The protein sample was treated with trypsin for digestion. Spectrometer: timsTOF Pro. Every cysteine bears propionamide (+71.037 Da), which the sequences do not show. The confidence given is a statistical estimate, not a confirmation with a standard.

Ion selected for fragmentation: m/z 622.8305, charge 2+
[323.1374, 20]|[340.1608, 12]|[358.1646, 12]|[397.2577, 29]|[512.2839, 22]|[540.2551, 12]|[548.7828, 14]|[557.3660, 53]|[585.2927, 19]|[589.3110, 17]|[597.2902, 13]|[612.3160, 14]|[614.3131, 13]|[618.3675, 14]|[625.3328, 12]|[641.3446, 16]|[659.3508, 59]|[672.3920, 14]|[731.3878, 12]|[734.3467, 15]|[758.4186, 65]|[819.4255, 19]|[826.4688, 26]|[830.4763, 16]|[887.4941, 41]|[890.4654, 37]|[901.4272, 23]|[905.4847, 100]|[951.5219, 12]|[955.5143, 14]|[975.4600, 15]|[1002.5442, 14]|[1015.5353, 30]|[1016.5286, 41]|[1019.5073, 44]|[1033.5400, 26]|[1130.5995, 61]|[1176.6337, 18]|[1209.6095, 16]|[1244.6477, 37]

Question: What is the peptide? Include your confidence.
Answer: {"NPQFVFDIHK": "secure, 99%"}

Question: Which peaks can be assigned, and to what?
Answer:
mz,ion
323.14,b3-NH3+
340.16,b3+
397.26,y3+
512.28,y4+
614.31,prec-NH3++
641.34,y5-H2O+
659.35,y5+
734.35,internal PQFVFD
758.42,y6+
905.48,y7+
1015.54,y8-H2O+
1016.53,y8-NH3+
1033.54,y8+
1130.60,y9+
1244.65,prec+